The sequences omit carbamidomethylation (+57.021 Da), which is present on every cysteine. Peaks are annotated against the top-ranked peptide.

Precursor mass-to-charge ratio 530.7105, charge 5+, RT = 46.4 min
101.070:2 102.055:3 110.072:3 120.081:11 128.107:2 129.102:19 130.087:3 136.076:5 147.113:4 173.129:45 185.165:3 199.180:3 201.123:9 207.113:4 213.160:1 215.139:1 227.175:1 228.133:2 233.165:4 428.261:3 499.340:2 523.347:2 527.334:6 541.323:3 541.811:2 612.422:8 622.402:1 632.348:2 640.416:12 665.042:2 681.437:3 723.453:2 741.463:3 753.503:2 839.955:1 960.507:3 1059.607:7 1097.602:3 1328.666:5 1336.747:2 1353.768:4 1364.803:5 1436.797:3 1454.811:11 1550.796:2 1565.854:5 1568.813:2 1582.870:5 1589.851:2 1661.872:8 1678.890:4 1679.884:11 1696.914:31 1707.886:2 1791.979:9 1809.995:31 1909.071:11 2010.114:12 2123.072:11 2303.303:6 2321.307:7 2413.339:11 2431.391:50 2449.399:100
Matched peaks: 2449.40 = y20; 2431.39 = y20-H2O; 173.13 = a2; 1810.00 = y14; 1696.91 = y13; 129.10 = y1-H2O; 640.42 = b6; 2010.11 = y16; 1679.88 = y13-NH3; 120.08 = imm. F; 1454.81 = y11; 1909.07 = b17; 201.12 = b2; 1791.98 = y14-H2O; 612.42 = a6; 527.33 = b5; 1582.87 = y12; 136.08 = imm. Y; 1565.85 = y12-NH3; 147.11 = y1; 1678.89 = y13-H2O; 1353.77 = y10; 1097.60 = y8; 185.17 = internal VL-CO; 130.09 = y1-NH3; 1436.80 = y11-H2O; 428.26 = b4; 741.46 = b7; 102.06 = imm. E; 101.07 = imm. Q; 1336.75 = y10-NH3; 723.45 = b7-H2O; 228.13 = internal IN; 839.96 = y13-H2O++; 213.16 = internal VL; 215.14 = internal LT; 622.40 = b6-H2O
Peptide candidates:
1. SIARVLTVINQTQKENLRKFYK (99%)
Elemental formula: C119H201N35O33
Species: Mus musculus
Precursor neutral mass: 2648.516 Da
Residues whose order the peaks leave open: S1-I2, A3-R4, Q13-K14, E15-L17, R18-Y21

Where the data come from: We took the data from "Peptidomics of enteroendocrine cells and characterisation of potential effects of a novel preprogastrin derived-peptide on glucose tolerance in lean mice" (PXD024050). Sample species: Mus musculus. Was there a digestion step? No, the peptides were measured without protease treatment. The spectra were recorded on Q Exactive.